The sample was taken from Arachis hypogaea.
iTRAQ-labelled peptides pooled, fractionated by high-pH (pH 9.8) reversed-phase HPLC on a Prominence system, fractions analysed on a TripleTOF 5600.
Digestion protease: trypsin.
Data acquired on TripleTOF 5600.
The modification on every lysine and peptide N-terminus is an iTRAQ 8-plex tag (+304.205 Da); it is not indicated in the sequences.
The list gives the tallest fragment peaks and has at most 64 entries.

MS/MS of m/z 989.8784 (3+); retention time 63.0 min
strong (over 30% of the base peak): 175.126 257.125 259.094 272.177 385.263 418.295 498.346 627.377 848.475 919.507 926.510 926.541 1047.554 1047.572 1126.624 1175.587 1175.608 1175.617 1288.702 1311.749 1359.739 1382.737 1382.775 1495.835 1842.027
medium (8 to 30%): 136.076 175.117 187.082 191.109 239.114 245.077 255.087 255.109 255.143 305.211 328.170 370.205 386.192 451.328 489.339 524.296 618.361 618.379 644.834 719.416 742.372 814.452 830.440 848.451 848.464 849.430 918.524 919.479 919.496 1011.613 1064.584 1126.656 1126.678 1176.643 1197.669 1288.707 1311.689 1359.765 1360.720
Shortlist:
  IAETEAQQIALLANASLLADELLPR - 99%
Elemental formula: C124[13C]7H223N34[15N]O42
Calculated monoisotopic mass: 2966.6595 Da
Backbone bonds with an ion: 21 of 24
Neutral mass: 2966.613 Da
Matched peaks:
175.117: y1+
245.077: DE internal
255.143: y2-NH3+
257.125: QQ internal
272.177: y2+
305.211: intact tag
385.263: y3+
418.295: b1+
489.339: b2+
498.346: y4+
618.379: b3+
627.377: y5+
719.416: b4+
830.440: b5-H2O+
848.464: b5+
919.507: b6+
926.541: y8+
1047.554: b7+
1126.656: y10+
1175.617: b8+
1197.669: y11+
1288.707: b9+
1311.749: y12+
1359.739: b10+
1382.775: y13+
1495.835: y14+
1842.027: b15+